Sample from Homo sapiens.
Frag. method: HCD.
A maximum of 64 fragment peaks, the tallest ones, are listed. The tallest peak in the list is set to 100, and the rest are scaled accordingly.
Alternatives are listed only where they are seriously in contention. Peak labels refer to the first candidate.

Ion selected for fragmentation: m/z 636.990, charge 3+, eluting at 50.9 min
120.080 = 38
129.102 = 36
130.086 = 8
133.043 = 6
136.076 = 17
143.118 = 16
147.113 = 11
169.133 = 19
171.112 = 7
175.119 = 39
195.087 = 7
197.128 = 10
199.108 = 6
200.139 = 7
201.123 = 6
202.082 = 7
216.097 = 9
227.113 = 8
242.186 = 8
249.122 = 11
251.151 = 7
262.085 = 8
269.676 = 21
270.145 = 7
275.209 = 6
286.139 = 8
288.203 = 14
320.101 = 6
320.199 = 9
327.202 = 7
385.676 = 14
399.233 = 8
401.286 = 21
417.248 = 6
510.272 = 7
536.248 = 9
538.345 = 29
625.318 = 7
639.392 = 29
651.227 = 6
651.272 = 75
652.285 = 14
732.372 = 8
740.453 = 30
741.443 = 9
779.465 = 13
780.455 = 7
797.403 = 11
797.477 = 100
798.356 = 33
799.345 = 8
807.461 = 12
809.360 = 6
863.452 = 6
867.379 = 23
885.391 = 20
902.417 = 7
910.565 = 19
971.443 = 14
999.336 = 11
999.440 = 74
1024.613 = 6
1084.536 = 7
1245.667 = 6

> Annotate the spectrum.
175.12: y1 +R | 288.20: y2 +L | 401.29: y3 +L | 538.35: y4 +H | 269.68: y4^2 | 639.39: y5 +T | 320.20: y5^2 | 399.23: y7^2 +GT | 536.25: b4 | 651.27: b5 +D | 227.11: b2-17 | 143.12: int LG-28 | 171.11: int LG | 202.08: int SN | 251.15: int HL | 120.08: imm F | 136.08: imm Y

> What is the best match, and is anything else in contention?
SRYEDFSNLGTTHLLR (prob. 99%)

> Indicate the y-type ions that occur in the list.
y1, y2, y3, y4, y5 and y7.